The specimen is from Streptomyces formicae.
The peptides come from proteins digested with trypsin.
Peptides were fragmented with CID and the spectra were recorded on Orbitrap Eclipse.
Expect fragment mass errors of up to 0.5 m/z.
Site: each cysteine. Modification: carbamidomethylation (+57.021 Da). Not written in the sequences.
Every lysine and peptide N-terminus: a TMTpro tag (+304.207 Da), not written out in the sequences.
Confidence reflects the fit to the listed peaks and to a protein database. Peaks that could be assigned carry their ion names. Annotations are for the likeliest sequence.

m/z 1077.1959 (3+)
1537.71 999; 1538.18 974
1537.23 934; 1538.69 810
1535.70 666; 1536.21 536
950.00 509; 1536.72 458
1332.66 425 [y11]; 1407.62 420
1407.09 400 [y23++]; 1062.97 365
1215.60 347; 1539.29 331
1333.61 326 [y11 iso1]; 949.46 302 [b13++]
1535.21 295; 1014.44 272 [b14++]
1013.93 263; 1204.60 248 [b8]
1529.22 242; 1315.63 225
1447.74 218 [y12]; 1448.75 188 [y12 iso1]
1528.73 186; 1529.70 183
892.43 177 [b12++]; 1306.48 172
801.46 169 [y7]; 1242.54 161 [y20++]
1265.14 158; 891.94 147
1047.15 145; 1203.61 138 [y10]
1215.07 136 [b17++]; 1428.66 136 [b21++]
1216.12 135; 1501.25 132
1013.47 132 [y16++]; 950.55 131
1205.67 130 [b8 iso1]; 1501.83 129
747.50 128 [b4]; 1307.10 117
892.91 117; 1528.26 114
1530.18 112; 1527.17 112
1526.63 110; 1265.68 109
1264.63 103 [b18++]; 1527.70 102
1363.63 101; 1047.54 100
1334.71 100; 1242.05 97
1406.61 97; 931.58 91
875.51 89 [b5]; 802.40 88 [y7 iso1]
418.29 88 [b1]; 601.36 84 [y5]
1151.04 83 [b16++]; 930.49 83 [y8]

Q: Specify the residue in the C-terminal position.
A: It is arginine (R).

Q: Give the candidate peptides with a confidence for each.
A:
1. LSLEQSLEFCRDDECIEVTPETVR - 99%

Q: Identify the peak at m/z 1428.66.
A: The signal at m/z 1428.66 corresponds to b21++, namely the first 21 residues (LSLEQSLEFCRDDECIEVTPE), charge 2+.

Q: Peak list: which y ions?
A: y5, y7, y8, y10, y11, y12, y16, y20 and y23.

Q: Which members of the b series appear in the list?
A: b1, b4, b5, b8, b12, b13, b14, b16, b17, b18 and b21.

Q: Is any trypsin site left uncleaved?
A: Yes, 1; the enzyme did not cut after R11.